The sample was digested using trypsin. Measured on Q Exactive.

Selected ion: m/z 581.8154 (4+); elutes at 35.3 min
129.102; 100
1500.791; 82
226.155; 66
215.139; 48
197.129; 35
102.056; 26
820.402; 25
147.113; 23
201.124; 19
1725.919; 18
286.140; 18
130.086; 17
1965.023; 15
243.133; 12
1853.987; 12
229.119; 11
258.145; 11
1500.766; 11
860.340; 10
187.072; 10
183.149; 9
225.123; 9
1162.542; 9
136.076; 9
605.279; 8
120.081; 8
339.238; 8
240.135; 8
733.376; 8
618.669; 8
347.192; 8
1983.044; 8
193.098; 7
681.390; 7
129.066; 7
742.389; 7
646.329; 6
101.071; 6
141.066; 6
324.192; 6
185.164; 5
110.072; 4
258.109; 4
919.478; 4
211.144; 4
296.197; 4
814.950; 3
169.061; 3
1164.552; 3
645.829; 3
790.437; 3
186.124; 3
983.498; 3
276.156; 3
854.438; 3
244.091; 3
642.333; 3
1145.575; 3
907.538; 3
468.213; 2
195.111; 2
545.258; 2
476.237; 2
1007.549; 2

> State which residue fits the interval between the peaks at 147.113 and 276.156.
Spacing 129.043 -> glutamate (E), residue mass 129.043.

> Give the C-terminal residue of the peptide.
It is lysine (K).

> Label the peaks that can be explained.
y1 +K = 147.113, y2 +E = 276.156, y3 +A = 347.192, y4 +E = 476.237, y5 +E = 605.279, y6 +K = 733.376, y7 +S = 820.402, y8 +V = 919.478, y10 +EN = 1162.542, y11++ +K = 645.829, y13 +PL = 1500.791, y14++ +K = 814.950, y15 +P = 1725.919, y17 +GA = 1853.987, y17+++ = 618.669, y18 +E = 1983.044, b2 +EL = 243.133, y1-H2O = 129.102, y1-NH3 = 130.086, y2-H2O = 258.145, y13-NH3++ = 742.389, y18-H2O = 1965.023, y18-NH3++ = 983.498, b2-H2O = 225.123, b3-H2O = 324.192, a1 = 102.056, a2 = 215.139, GA-CO internal = 101.071, GA internal = 129.066, EG-H2O internal = 169.061, PL-CO internal = 183.149, EG internal = 187.072, VE-CO internal = 201.124, PL internal = 211.144, PK internal = 226.155, VE internal = 229.119, EN internal = 244.091, EGA internal = 258.109, VEG internal = 286.140, KPL internal = 339.238, PLKENV internal = 681.390

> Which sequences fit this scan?
ELVEGAPKPLKENVSKEEAEK (confidence 0.99)

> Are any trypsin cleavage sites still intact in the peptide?
n = 2; after K11 and K16.

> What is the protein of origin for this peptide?
Large ribosomal subunit protein bL12 (rplL, A0A0B7GZL7, Treponema phagedenis), residues 94 to 114.

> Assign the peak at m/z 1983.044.
The peak at m/z 1983.044 is assigned to y18, which represents the last 18 residues (EGAPKPLKENVSKEEAEK), charge 1+.